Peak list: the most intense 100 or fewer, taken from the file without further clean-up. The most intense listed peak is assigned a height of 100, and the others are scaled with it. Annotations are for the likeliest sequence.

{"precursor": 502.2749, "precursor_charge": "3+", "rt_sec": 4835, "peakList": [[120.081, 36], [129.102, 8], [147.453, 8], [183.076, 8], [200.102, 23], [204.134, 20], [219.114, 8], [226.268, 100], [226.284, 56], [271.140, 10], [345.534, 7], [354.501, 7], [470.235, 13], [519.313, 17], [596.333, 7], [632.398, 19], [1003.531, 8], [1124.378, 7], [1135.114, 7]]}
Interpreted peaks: 204.13: y(2) +GK | 519.31: y(5) +TTI | 632.40: y(6) +L | 200.10: b(2) +AQ | 271.14: b(3) +A | 470.24: b(5) +QA | 129.10: y(1)-H2O | 183.08: b(2)-NH3 | 120.08: F immonium
ID: AQAQAFANALTTIGK [high, 90%]
PTMs: none | Elemental formula: C66H109N19O21 | Calculated monoisotopic mass: 1503.8045 Da | Precursor error: -1.1 ppm | Intensity explained: 41% | Backbone bonds with an ion: 6 of 14 | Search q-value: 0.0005 | Organism: Chlamydomonas reinhardtii | Precursor neutral mass: 1503.803 Da | Residues whose order the peaks leave open: A1-Q2, Q4-A5, F6-A9, T11-I13, G14-K15

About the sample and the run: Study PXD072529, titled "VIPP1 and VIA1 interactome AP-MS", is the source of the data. Species in the dataset: Synechocystis sp. PCC 6803 and Chlamydomonas reinhardtii. The study identifies interaction partners of the chloroplast protein VIA1 and the thylakoid remodelling factor VIPP1, using FLAG and anti-VIPP1 co-immunoprecipitation with mass spectrometry in Chlamydomonas reinhardtii under standard and high light, in wild type and via1 backgrounds, with bead-only or untagged controls. A FLAG IP of a tagged VIA1 ortholog in Synechocystis sp. PCC 6803 tests conservation. Sample details: extract: co-immunoprecipitation eluate, in-gel trypsin digest. Proteins were cut into peptides with trypsin. Fragmentation | HCD.